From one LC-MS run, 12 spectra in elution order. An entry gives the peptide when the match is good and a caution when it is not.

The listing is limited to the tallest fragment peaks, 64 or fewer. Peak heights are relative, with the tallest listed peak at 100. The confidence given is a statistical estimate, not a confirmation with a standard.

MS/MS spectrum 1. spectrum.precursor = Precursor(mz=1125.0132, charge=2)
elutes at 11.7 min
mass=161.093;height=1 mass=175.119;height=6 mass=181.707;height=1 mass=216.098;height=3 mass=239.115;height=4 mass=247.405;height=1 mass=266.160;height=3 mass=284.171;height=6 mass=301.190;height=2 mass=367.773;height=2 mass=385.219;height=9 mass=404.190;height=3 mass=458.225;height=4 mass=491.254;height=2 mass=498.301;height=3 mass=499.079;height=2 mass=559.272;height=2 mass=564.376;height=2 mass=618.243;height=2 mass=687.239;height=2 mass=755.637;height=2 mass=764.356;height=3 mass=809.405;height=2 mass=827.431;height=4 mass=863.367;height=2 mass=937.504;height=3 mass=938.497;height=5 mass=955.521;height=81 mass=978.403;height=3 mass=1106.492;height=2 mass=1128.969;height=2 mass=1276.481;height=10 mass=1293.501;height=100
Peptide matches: unidentified

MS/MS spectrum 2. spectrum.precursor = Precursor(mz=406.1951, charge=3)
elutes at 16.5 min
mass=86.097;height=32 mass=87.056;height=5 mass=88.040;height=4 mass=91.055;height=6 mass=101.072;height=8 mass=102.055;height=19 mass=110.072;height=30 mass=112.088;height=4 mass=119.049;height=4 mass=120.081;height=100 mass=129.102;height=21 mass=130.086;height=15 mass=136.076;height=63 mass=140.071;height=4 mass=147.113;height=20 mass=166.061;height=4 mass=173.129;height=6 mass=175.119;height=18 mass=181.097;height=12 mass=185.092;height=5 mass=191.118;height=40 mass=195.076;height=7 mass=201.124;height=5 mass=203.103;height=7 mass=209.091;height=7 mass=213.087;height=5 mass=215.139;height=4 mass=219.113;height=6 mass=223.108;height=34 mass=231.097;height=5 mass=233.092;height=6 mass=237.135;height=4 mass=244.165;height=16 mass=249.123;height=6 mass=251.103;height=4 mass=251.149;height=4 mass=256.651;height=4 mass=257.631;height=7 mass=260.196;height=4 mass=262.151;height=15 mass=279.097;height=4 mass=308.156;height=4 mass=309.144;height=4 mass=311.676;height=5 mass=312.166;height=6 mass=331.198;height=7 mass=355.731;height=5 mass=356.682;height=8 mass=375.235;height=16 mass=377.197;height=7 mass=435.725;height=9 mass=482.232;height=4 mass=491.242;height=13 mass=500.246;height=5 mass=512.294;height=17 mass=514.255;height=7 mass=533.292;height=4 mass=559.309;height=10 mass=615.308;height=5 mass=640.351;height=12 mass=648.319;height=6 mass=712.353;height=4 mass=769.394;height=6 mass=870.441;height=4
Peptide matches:
  EPYNPTHAMR as its M+1 isotope	likely
Peak identities:
136.076 imm Y
110.072 imm H
102.055 a1
175.119 y1
356.682 y6(2+)
514.255 y4
257.631 y4(2+)
209.091 b2-H2O
377.197 y3
87.056 imm N
615.308 y5
112.088 imm R-NH3
712.353 y6
308.156 y5(2+)

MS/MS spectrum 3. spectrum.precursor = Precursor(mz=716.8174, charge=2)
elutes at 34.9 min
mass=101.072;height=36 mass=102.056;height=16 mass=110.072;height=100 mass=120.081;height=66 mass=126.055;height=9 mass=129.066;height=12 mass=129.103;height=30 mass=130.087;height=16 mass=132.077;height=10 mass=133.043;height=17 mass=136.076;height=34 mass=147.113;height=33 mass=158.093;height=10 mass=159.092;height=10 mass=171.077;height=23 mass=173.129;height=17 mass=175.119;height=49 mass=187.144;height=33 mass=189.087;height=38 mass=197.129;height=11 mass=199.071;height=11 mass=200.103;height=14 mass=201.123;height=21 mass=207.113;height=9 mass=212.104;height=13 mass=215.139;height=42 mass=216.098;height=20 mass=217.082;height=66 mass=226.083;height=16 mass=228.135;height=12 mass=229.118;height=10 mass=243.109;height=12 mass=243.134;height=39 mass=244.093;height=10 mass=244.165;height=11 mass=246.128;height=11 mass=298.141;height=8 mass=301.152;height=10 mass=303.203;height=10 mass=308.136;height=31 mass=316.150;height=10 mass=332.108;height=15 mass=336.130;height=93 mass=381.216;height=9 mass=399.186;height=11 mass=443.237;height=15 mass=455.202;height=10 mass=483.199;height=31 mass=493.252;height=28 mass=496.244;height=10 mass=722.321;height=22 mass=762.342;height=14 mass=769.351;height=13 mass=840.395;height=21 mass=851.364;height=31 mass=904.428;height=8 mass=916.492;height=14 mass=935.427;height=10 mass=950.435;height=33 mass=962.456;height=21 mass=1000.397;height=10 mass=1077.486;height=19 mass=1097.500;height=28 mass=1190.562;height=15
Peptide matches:
  TN[Ammonia-loss]HFVEGGDFGNR	likely
Peak identities:
110.072 imm H
336.130 b3
120.081 imm F
175.119 y1
950.435 y9
308.136 a3
483.199 b4
851.364 y8
493.252 y4
1097.500 y10
171.077 a2
722.321 y7
226.083 int. EGG-H2O
102.056 imm E
199.071 b2
244.093 int. EGG
158.093 y1-NH3
455.202 a4

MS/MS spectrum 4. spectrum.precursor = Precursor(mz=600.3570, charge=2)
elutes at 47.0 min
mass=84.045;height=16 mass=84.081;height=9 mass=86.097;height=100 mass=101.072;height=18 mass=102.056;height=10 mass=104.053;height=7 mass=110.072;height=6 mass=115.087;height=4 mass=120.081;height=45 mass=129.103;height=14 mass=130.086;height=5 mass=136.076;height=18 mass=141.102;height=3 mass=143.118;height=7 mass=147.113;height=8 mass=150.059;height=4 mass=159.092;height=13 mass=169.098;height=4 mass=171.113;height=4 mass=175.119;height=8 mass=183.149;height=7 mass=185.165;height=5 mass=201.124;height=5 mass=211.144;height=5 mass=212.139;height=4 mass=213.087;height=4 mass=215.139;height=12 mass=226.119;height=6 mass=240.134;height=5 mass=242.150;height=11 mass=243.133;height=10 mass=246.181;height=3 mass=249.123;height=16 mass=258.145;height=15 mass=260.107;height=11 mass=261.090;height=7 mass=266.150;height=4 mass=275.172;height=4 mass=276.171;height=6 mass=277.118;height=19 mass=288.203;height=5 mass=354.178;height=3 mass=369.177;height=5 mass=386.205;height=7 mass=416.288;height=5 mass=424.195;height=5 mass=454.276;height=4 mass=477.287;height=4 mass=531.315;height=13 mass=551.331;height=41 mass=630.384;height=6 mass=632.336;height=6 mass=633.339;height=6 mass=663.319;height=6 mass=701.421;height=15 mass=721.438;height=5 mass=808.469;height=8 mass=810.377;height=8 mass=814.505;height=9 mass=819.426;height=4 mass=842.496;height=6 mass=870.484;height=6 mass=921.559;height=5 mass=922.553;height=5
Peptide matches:
  SGLQIAVN[Deamidated]GLVK	near certain
Explained intensity: 39% | Cleavages seen: 8 of 11 | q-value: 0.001
Peak identities:
86.097 imm L/I
101.072 imm Q
84.045 imm Q-NH3
701.421 y7
258.145 b3
129.103 y1-H2O
531.315 y5
84.081 imm K-NH3
814.505 y8
147.113 y1
386.205 b4
630.384 y6
416.288 y4
130.086 y1-NH3
369.177 b4-NH3
240.134 b3-H2O
246.181 y2

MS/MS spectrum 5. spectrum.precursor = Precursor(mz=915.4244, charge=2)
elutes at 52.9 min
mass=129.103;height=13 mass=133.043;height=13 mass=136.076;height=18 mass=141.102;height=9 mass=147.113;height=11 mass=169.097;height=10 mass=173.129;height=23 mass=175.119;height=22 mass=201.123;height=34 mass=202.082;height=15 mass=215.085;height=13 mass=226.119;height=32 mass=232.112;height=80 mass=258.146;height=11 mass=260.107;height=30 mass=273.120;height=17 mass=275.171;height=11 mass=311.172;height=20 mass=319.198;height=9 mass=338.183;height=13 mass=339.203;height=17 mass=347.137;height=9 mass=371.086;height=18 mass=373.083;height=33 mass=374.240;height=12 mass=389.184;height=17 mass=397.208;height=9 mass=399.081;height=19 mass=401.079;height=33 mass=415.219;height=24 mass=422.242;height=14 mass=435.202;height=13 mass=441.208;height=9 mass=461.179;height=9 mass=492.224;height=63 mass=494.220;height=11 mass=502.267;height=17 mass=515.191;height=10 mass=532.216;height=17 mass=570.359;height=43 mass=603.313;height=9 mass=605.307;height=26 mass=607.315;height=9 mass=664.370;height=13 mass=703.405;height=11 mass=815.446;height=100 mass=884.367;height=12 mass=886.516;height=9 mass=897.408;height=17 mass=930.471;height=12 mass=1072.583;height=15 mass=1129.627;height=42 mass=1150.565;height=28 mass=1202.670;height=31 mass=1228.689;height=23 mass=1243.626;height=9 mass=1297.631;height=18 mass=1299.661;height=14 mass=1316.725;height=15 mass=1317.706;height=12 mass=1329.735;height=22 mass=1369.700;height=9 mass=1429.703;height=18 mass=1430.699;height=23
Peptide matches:
  C[Carbamidomethyl]VSNAFGYDPLIGC[Carbamidomethyl]QK as its M+1 isotope	near certain
Explained intensity: 39% | Cleavages seen: 12 of 15 | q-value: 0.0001
Peak identities:
815.446 y7
232.112 a2
492.224 y4
260.107 b2
1150.565 y10
605.307 y5
136.076 imm Y
1297.631 y11
532.216 b5
273.120 int. SNA
133.043 a1
129.103 y1-H2O
435.202 y3
930.471 y8
258.146 y2-NH3
275.171 y2
147.113 y1
515.191 b5-NH3
347.137 b3
461.179 b4

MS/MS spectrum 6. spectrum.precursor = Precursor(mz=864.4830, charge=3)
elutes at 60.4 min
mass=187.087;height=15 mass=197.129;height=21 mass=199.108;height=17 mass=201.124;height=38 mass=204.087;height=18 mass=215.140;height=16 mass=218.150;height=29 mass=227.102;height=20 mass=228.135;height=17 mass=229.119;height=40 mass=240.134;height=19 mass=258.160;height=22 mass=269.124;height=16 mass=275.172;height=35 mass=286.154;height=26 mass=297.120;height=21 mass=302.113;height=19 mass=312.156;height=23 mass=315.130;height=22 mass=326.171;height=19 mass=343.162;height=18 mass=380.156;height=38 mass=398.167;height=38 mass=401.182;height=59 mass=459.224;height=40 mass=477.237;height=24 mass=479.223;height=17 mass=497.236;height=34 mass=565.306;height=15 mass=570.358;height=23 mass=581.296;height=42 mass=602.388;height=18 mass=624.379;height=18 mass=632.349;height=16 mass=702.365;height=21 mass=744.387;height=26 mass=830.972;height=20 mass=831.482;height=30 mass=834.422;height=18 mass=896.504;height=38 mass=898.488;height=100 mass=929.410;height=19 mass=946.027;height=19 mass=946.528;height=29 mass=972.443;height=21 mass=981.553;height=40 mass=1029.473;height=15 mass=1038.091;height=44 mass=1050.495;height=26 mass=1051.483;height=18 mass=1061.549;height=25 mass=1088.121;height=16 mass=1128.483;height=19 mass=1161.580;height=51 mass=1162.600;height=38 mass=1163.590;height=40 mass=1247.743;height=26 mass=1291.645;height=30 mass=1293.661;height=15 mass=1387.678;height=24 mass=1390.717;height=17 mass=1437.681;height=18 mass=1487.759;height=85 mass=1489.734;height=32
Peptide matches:
  EGQTVIAVMGIQDPVRPEVPAAIAK as its M+2 isotope	very likely
Explained intensity: 28% | Cleavages seen: 9 of 24 | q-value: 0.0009
Peak identities:
1038.091 y20(2+)
981.553 y19(2+)
201.124 y2-NH3
896.504 y17(2+)
398.167 b4-H2O
497.236 b5-H2O
218.150 y2
946.528 y18(2+) 13C
1247.743 y12
312.156 int. DPV
570.358 y6
315.130 b3
297.120 b3-H2O
830.972 y16(2+)
946.027 y18(2+)
240.134 int. PAA
326.171 int. PEV
624.379 y12(2+)

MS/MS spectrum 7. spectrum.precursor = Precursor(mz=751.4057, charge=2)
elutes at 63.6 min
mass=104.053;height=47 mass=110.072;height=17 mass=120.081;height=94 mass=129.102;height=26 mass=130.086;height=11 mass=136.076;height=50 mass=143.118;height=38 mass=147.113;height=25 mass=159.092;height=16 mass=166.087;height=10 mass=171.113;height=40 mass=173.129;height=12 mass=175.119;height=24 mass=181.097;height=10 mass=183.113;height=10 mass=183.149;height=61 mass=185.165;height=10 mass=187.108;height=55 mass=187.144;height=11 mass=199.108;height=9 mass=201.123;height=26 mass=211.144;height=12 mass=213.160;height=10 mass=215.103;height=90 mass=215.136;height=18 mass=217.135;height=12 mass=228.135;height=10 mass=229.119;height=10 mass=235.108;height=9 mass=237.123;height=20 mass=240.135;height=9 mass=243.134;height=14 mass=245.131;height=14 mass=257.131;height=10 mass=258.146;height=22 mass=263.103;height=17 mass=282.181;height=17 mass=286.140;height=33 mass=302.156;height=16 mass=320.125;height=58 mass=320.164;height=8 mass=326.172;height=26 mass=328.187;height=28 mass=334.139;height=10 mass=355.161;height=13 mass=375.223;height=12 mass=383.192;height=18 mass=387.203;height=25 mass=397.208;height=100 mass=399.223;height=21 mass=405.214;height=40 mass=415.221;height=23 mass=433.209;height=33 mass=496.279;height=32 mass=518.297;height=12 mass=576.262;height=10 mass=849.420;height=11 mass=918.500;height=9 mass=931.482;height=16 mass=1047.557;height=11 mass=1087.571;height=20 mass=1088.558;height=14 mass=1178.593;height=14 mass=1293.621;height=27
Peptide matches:
  GLMIGVELIDEQGK	toss-up
Peak identities:
187.108 y2-NH3
104.053 imm M
171.113 b2
143.118 a2
129.102 y1-H2O
147.113 y1
1087.571 y10
931.482 y8
302.156 b3
130.086 y1-NH3
576.262 y5

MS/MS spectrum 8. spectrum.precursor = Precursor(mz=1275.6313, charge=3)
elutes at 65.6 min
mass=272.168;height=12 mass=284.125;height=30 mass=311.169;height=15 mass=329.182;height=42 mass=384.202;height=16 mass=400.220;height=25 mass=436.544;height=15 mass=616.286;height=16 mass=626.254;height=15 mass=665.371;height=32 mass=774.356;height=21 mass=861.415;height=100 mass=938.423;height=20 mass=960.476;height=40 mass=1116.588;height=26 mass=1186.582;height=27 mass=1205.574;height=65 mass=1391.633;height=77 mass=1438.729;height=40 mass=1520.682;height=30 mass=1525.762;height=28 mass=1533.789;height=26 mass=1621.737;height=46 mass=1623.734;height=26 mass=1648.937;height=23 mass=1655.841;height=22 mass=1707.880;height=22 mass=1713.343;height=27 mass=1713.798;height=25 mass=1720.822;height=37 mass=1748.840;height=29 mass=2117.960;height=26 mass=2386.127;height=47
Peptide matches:
  SQLADTSAPAIFHVPTAPADIVTEGEGSTVGQGSEIDR as its M+1 isotope	very likely
Explained intensity: 66% | Cleavages seen: 13 of 37 | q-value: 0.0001
Peak identities:
861.415 y8
1391.633 y14
1205.574 y12
2386.127 y24
1621.737 y16
329.182 b3
960.476 y9
1438.729 b14
1720.822 y17
284.125 int. PAD
1520.682 y15
1525.762 y30(2+)
400.220 b4
1707.880 b17
774.356 b8
384.202 int. FHV
616.286 b6
311.169 b3-H2O

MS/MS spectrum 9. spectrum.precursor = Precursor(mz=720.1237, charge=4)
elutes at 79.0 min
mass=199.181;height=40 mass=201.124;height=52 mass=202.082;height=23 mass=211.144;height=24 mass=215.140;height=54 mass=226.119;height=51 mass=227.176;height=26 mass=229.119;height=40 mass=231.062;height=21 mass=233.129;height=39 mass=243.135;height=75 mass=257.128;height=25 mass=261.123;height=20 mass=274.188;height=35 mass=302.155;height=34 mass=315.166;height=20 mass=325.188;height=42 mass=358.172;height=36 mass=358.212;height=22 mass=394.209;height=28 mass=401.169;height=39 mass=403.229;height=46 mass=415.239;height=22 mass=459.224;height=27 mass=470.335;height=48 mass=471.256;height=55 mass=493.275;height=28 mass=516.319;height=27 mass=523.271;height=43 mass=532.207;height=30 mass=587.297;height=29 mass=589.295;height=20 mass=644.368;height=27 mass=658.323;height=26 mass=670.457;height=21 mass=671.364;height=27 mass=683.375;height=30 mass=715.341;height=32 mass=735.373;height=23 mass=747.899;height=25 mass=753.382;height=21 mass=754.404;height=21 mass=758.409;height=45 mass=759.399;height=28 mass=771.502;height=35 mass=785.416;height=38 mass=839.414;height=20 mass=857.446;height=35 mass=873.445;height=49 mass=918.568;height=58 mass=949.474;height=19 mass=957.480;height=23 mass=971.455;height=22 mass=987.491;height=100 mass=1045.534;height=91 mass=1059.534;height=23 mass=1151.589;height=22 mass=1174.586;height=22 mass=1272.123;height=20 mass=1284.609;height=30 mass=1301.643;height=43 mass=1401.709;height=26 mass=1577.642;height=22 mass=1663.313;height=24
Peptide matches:
  NPDFLAGPTEQQTC[Carbamidomethyl]QSAIFTSLPILK as its M+1 isotope	very likely
Explained intensity: 10% | Cleavages seen: 6 of 25 | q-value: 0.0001
Peak identities:
918.568 y8
470.335 y4
771.502 y7
715.341 b7
658.323 b6
670.457 y6

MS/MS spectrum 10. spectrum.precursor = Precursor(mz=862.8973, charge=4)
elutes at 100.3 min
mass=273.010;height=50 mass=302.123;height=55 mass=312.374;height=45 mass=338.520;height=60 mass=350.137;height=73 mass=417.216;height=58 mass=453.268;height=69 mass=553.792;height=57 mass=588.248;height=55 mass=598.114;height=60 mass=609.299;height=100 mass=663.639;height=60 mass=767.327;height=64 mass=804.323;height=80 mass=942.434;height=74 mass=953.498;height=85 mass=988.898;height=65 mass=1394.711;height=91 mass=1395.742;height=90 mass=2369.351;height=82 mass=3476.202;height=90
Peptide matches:
  SHFTDSETGQDMEIIETMPLLEWFANNYK as its M+2 isotope	toss-up
Peak identities:
609.299 y5
1394.711 y11
804.323 b7
942.434 y7
453.268 int. PLLE
588.248 b5

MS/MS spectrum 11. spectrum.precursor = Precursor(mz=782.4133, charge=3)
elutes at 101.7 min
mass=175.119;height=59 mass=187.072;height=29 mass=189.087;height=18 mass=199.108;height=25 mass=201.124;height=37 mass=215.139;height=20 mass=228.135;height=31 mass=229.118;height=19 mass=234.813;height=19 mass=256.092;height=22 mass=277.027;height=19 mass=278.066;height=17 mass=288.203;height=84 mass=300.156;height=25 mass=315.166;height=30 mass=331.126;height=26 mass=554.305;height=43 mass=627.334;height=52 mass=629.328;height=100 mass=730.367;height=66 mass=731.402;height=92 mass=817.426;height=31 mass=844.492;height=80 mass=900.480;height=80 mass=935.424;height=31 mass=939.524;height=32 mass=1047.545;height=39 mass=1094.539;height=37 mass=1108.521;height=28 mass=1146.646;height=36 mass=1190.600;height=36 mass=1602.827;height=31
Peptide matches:
  EGILDVIPESMLFGLTPEDLR as its M+1 isotope	very likely
Explained intensity: 51% | Cleavages seen: 9 of 20 | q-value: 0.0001
Peak identities:
629.328 y5
288.203 y2
900.480 y8
730.367 y6
175.119 y1
627.334 b6
1047.545 y9
201.124 int. LD-CO
315.166 y5(2+)
187.072 b2
199.108 int. TP
300.156 b3
215.139 int. LT
229.118 int. LD

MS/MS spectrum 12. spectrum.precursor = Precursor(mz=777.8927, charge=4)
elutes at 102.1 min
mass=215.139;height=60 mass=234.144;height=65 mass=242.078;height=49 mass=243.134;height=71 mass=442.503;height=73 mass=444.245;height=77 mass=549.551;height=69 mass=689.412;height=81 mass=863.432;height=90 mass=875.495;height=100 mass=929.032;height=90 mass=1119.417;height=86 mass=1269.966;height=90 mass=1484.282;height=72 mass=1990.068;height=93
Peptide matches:
  ELWTAEYQENDAALVDASLLDALQTISK as its M+1 isotope	toss-up
Peak identities:
875.495 y8
689.412 y6
243.134 b2
234.144 y2
215.139 a2

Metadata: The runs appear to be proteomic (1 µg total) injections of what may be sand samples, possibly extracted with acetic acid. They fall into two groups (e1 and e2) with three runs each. Peptides were produced with trypsin as the protease. MS2 fragmentation method: HCD.